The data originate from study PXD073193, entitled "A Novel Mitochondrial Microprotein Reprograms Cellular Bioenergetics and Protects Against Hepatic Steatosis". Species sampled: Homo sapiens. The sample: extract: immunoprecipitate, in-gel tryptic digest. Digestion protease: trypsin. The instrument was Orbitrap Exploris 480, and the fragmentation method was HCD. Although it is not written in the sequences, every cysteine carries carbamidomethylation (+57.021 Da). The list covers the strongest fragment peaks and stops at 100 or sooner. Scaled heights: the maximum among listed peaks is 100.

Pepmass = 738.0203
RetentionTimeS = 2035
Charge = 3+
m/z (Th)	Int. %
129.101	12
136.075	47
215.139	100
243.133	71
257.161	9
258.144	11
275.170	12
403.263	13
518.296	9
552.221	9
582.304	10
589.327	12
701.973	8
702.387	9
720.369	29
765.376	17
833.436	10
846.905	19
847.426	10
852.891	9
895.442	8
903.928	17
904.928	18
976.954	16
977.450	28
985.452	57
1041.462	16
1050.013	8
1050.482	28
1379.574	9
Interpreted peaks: 129.10 is y1-H2O | 136.08 is Imm-Y | 215.14 is a2 | 243.13 is b2 | 257.16 is y2-H2O | 258.14 is y2-NH3 | 275.17 is y2 | 403.26 is y3 | 518.30 is y4 | 589.33 is y5 | 720.37 is y6 | 765.38 is y13^2+ | 846.91 is y14^2+ | 903.93 is y15^2+ | 976.95 is y16-NH3^2+ | 977.45 is y16-NH3^2+ 13C | 985.45 is y16^2+ | 1041.46 is y17-NH3^2+
Assignment: LEYNYNS(-h2o)HNVYIMADKQK (80%); alternatively none of these (20%)
Neutral mass: 2211.039 Da